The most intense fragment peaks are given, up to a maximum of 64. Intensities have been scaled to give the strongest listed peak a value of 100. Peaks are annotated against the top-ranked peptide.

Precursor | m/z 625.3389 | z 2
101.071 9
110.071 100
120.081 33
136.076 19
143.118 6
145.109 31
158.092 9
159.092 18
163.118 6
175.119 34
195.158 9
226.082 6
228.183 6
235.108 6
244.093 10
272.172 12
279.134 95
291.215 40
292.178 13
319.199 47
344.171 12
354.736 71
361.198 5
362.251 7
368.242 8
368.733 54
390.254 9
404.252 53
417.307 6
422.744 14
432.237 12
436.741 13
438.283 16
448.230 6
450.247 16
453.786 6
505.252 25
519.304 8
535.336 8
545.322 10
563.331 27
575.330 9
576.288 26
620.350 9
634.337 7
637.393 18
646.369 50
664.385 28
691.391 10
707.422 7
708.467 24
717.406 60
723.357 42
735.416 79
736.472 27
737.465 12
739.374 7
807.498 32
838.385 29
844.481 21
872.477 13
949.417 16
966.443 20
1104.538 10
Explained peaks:
110.071,imm H
120.081,imm F
136.076,imm Y
145.109,intact tag
279.134,y2
292.178,b1
432.237,b3-H2O
436.741,b7++
450.247,b3
535.336,a4
545.322,b4-H2O
563.331,b4
646.369,b5-H2O
664.385,b5
707.422,a6
717.406,b6-H2O
735.416,b6
844.481,a7
872.477,b7
Likeliest peptide: (itraq4)-FGTITAHVPY - confident, 99%
PTMs: an iTRAQ 4-plex tag on the N-terminus
Molecular formula: C57[13C]3H88N13[15N]O15
Theoretical neutral mass: 1248.6625 Da
Share of listed intensity explained: 44%
From protein: Cytosolic 5'-nucleotidase 1B (Nt5c1b, Q91YE9)
Position in protein: 557-566
Species: Mus musculus
Neutral mass: 1248.663 Da
Order not shown by the fragments: G2-T3, P9-Y10

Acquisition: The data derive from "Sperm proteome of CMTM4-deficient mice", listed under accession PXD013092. Sampled organism(s): Mus musculus. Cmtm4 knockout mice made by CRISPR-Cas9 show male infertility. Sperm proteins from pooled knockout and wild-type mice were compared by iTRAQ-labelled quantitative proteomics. Sample details: material: sperm; itraq mix: Cmtm4 knockout and wild type. The proteins underwent trypsin digestion. Instrument = Q Exactive.